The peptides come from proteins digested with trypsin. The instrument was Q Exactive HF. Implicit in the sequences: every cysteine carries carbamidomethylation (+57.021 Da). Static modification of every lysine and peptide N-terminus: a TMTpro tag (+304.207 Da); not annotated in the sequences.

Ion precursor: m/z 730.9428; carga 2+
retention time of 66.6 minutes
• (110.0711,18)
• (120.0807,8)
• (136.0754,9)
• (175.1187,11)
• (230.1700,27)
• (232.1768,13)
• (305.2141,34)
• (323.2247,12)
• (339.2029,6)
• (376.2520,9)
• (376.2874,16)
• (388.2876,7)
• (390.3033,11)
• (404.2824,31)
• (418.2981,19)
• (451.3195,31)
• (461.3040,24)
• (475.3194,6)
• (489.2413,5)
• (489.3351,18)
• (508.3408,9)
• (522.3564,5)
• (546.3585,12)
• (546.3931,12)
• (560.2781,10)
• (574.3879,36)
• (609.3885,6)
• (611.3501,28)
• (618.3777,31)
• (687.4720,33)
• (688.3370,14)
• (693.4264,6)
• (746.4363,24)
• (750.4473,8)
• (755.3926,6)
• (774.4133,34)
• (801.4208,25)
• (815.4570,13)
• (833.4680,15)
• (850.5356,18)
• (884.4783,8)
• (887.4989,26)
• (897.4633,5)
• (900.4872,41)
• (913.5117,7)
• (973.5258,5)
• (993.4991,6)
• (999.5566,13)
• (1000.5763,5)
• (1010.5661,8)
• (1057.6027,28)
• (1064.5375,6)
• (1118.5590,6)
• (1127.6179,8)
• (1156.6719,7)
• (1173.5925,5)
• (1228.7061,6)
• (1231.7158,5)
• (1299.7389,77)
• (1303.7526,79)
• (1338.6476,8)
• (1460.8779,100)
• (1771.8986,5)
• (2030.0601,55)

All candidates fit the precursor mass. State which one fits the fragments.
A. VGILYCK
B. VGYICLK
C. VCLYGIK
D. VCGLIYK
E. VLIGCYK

Candidate A. The matched b and y ions number 12 for A, 6 for B, 4 for C, 4 for D and 6 for E.

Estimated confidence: near certain
Ions assigned: 451.3195 is y1; 611.3501 is y2; 774.4133 is y3; 887.4989 is y4; 1000.5763 is y5; 1057.6027 is y6; 404.2824 is b1; 461.3040 is b2; 574.3879 is b3; 687.4720 is b4; 850.5356 is b5; 1010.5661 is b6; 376.2874 is a1; 546.3931 is a3; 1460.8779 is precursor; 136.0754 is imm Y; 305.2141 is whole tag